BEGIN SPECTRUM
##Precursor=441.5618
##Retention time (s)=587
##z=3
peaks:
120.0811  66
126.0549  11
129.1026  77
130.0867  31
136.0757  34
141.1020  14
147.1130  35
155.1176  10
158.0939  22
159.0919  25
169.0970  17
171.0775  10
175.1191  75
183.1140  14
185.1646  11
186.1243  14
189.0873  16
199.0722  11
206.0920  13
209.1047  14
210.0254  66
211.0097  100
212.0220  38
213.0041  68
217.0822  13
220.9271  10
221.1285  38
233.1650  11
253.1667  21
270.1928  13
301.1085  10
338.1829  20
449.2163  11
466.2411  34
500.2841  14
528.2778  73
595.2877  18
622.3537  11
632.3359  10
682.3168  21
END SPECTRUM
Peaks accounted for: y1 +R at 175.1191, y2 +Y at 338.1829, y3 +Q at 466.2411, y4 +E at 595.2877, y5 +S at 682.3168, b2 +LR at 270.1928, b4 +EE at 528.2778, y1-NH3 at 158.0939, y3-NH3 at 449.2163, b2-NH3 at 253.1667, a4 at 500.2841, Y immonium at 136.0757
Assignment: LREEISEQYR - confident
Chemical formula: C56H91N17O20
Calculated monoisotopic mass: 1321.6626 Da
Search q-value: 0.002
Protein: Formate acetyltransferase (pflB, A0ABT7Q231)
Position in protein: 222-231
Measured neutral mass: 1321.664 Da
Residues whose order the peaks leave open: L1-R2

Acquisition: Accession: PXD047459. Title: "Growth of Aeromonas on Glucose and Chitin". The study's record names Aeromonas bestiarum and Aeromonas rivuli. Sample details: strain: DSM 13956; material: culture supernatant (secretome); medium: M9 minimal medium with amorphous chitin 0.5 g/L. The protease here was trypsin. Spectra were recorded on Q Exactive HF using HCD fragmentation.